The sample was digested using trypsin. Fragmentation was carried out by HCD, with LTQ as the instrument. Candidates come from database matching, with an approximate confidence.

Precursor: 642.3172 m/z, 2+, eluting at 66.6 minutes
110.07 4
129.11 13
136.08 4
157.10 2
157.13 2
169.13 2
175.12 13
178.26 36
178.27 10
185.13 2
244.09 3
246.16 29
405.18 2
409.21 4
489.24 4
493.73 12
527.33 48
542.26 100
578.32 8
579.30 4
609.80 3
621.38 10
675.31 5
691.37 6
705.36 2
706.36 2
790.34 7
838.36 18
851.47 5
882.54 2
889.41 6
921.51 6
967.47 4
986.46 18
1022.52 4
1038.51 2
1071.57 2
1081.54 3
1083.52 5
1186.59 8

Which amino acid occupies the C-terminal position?
Arginine, symbol R.

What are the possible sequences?
LSPPVDADGADAR, firm, 99%

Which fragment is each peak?
175.12	y1+
244.09	internal ADG
246.16	y2+
409.21	internal PPVD
489.24	y5+
493.73	y10++
542.26	y11++
675.31	y7+
790.34	y8+
889.41	y9+
986.46	y10+
1083.52	y11+

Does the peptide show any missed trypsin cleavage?
No.

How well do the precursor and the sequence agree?
A theoretical m/z of 642.3149 puts the error at +3.5 ppm.

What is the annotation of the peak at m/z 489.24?
m/z 489.24 corresponds to y5+, i.e. the last 5 residues (GADAR), charge 1+.